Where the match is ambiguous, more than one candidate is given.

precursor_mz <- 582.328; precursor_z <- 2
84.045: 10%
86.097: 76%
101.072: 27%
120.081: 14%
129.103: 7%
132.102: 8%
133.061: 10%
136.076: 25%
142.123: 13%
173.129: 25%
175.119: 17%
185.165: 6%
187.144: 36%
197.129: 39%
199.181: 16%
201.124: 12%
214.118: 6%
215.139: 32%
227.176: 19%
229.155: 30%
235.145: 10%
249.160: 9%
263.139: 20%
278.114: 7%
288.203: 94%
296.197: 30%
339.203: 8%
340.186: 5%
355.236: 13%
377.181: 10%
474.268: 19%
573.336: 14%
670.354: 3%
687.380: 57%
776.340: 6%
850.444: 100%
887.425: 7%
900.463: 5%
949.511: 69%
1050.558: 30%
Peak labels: y1 +R 175.12, y2 +L 288.20, y4 +AD 474.27, y5 +V 573.34, y6 +N 687.38, y7 +Y 850.44, y8 +V 949.51, y9 +T 1050.56, b2 +IT 215.14, y6-NH3 670.35, b2-H2O 197.13, b3-H2O 296.20, a2 187.14, internal TV-CO 173.13, internal TV 201.12, internal NV 214.12, internal VY-CO 235.15, internal VY 263.14, internal YN 278.11, internal VYN 377.18, Imm-L/I 86.10, Imm-Y 136.08
First choice: ITVYNVADLR - 0.90
PTMs: none | Formula: C52H86N14O16 | Calculated monoisotopic mass: 1162.6346 Da | Matched intensity: 78% | Taxon: Sordaria macrospora | Order taken from the database: A7-D8

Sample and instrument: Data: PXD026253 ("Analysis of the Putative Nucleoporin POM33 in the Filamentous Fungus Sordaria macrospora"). The sample is from Sordaria macrospora. The study asks which proteins interact with the putative nucleoporin POM33 in Sordaria macrospora, and whether it anchors the STRIPAK complex. TagRFP-T pulldowns from a POM33-TagRFP-T complemented deletion strain were compared with a free TagRFP-T control strain, with three biological replicates in two independent experiments, followed by label-free quantification. Sample conditions: material: mycelium; medium: biomalt maize medium (BMM), liquid; time: 3 days growth; extract: anti-TagRFP-T pulldown, in-gel tryptic digest. Digested with trypsin. Spectra were acquired on Q Exactive HF. Peaks come from MaxQuant's processed lists, in which most multiply charged fragments are given as 1+.